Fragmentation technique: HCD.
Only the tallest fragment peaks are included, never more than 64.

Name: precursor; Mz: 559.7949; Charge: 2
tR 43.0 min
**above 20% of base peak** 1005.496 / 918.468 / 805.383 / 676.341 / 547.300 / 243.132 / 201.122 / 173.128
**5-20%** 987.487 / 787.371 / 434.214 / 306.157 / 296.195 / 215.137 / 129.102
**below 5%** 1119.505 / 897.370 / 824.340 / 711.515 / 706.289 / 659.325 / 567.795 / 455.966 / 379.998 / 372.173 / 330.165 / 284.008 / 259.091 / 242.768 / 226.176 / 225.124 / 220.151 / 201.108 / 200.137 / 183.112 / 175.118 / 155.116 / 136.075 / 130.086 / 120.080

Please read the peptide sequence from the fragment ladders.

Precursor m/z = 559.7949, charge = 2+, neutral mass = 1117.575 Da.

The y series goes from the C-terminus, and its starting value is water plus a proton (19.018):
y1 175.118: +156.100 = R
y2 306.157: +131.039 = M
y3 434.214: +128.057 = Q
y4 547.300: +113.086 = L/I
y5 676.341: +129.041 = E
y6 805.383: +129.042 = E
y7 918.468: +113.085 = L/I
y8 1005.496: +87.028 = S
Subtract the last y ion from the whole peptide (MH+): 113.09 = L/I

Sequence matched: LSLEELQMR (theoretical mass 1117.580 Da). The masses do not tell L from I, so that choice is not read from the ladders.

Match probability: 0.99
Labelled peaks: y1 175.118, y2 306.157, y3 434.214, y4 547.300, y5 676.341, y6 805.383, y7 918.468, y8 1005.496, b2 201.122, y5-NH3++ 330.165, y6-H2O 787.371, y8-H2O 987.487, b2-H2O 183.112, b3-H2O 296.195, a2 173.128, LE-CO internal 215.137, LE-H2O internal 225.124, LE internal 243.132, EE internal 259.091, LEE internal 372.173